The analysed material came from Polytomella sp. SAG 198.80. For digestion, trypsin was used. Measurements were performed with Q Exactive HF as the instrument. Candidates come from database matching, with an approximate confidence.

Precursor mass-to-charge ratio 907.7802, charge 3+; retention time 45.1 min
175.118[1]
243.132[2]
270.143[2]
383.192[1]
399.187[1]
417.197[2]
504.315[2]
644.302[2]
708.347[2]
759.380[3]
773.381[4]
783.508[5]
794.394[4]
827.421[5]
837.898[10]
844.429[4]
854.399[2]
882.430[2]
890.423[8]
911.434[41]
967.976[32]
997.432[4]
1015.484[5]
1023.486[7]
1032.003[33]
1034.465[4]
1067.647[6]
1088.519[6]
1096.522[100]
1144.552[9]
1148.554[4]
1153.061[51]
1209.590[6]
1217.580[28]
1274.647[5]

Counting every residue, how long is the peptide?
Number of residues: 23.

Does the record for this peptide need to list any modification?
No, nothing to report.

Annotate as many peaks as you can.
{"y1 +R": 175.118, "y6": 773.381, "y9 +EEI": 1144.552, "y11 2+ +RD": 708.347, "y13 2+ +AT": 794.394, "y14 2+ +S": 837.898, "y15 2+ +F": 911.434, "y16 2+ +I": 967.976, "y17 2+ +Q": 1032.003, "y18 2+ +E": 1096.522, "y19 2+ +I": 1153.061, "y20 2+ +E": 1217.580, "b4": 417.197, "b21 2+": 1209.590, "y17-NH3 2+": 1023.486, "b3-H2O": 270.143, "b4-H2O": 399.187, "LE internal": 243.132}

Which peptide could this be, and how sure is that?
{"SSLEIEQIFSATRDEEIQNVQER": 0.99}

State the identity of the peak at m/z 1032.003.
m/z 1032.003 is y17 2+: the last 17 residues (QIFSATRDEEIQNVQER), charge 2+.

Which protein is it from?
Uncharacterized protein (PPAR00522_LOCUS1013, A0A7S0UMY4, Polytomella parva), residues 356 to 378.

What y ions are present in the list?
y1, y6, y9, y11, y13, y14, y15, y16, y17, y18, y19 and y20.

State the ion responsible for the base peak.
m/z 1096.522 represents y18 2+, namely the last 18 residues (EQIFSATRDEEIQNVQER), charge 2+.